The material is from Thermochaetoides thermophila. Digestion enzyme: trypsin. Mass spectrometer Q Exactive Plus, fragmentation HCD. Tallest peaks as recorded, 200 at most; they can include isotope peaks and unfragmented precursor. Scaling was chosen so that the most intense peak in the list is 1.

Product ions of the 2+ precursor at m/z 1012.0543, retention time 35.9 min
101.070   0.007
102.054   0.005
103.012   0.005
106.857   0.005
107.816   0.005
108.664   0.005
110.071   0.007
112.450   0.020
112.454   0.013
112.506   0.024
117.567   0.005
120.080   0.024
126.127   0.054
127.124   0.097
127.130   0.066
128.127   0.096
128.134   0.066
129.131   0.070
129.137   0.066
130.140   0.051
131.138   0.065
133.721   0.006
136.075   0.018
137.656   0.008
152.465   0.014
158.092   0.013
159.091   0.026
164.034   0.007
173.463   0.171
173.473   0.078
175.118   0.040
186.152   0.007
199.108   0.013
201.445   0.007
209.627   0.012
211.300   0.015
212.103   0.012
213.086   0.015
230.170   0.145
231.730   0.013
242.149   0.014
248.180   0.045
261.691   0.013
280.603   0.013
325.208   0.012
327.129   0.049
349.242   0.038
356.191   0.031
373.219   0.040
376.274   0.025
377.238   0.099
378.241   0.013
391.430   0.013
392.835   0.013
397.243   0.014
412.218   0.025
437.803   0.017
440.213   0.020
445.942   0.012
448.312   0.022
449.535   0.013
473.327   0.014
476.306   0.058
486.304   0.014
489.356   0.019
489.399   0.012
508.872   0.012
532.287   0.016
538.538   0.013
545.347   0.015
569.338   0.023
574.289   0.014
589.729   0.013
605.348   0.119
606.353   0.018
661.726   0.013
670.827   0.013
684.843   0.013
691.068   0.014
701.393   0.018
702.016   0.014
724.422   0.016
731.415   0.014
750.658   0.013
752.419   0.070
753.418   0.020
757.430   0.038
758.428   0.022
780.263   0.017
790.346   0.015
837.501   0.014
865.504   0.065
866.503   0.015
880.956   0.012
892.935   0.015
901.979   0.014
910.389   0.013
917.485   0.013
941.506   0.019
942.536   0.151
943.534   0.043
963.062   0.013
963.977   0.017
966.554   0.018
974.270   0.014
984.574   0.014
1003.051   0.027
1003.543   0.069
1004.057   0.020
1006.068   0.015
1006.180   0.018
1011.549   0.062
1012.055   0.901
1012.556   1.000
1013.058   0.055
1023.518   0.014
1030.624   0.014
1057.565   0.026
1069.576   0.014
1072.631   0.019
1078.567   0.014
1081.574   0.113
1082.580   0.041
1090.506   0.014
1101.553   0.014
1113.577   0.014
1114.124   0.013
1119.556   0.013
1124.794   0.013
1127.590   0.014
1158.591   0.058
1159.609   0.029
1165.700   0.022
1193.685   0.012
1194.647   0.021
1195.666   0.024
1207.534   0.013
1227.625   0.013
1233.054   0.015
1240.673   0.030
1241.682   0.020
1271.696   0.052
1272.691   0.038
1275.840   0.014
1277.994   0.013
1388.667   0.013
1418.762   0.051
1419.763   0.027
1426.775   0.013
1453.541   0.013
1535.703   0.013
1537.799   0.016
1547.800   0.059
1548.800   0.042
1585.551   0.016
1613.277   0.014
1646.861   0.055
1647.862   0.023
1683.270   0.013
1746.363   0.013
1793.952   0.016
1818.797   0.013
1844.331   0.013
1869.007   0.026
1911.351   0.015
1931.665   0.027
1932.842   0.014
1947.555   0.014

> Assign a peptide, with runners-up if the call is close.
{"(+229.16)-FVEFLTDLQSQLPTR": "very strong, 99%"}

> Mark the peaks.
y1+ +R: 175.12
y3+ +PT: 373.22
y4+ +L: 486.30
y6+ +SQ: 701.39
y8+ +LQ: 942.54
y9+ +D: 1057.57
y11+ +LT: 1271.70
y12+ +F: 1418.76
y13+ +E: 1547.80
y14+ +V: 1646.86
b1+ +(+229.16)-F: 377.24
b2+ +V: 476.31
b3+ +E: 605.35
b4+ +F: 752.42
b5+ +L: 865.50
b6+ +T: 966.55
b7+ +D: 1081.57
b8+ +L: 1194.65
b11+ +QSQ: 1537.80
y1-NH3+: 158.09
y3-NH3+: 356.19
a1+: 349.24
a2+: 448.31
a4+: 724.42
a5+: 837.50
prec-H2O++: 1003.05
prec-NH3++: 1003.54
prec++: 1012.06
int. PT: 199.11
int. LQ: 242.15
imm Q: 101.07
imm E: 102.05
imm F: 120.08
tag ion: 230.17
reporter ion: 126.13
reporter ion: 127.12
reporter ion: 127.13
reporter ion: 128.13
reporter ion: 128.13
reporter ion: 129.13
reporter ion: 129.14
reporter ion: 130.14
reporter ion: 131.14
b1+ isotope: 378.24
b3+ isotope: 606.35
b4+ isotope: 753.42
b5+ isotope: 866.50
y8+ isotope: 943.53
prec++ isotope: 1012.56
prec++ 2nd isotope: 1013.06
b7+ isotope: 1082.58
y11+ isotope: 1272.69
y12+ isotope: 1419.76
y13+ isotope: 1548.80
y14+ isotope: 1647.86